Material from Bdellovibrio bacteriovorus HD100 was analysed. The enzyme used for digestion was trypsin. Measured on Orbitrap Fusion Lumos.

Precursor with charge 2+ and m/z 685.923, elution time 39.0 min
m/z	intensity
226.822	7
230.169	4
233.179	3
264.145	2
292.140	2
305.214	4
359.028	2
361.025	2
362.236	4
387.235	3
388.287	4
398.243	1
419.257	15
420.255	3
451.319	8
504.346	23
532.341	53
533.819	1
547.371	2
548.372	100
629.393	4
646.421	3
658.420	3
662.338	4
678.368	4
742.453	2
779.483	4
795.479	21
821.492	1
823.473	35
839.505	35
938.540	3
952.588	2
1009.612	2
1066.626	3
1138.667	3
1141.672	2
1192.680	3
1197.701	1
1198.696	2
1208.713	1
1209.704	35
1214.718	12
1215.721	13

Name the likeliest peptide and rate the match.
(tmtpro)-GGLPGHPK(tmtpro) - high

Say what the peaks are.
292.140 → int. PGH
305.214 → whole tag
362.236 → b1
419.257 → b2
420.255 → y5^2
451.319 → y1
504.346 → a3
532.341 → b3
548.372 → y2
629.393 → b4
742.453 → y4
795.479 → a6
823.473 → b6
839.505 → y5
952.588 → y6
1009.612 → y7

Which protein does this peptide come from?
Putative K(+)-stimulated pyrophosphate-energized sodium pump (ppa, Q6MMC1), residues 632 to 639.

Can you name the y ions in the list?
y1, y2, y4, y5, y6 and y7.

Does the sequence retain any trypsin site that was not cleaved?
None present.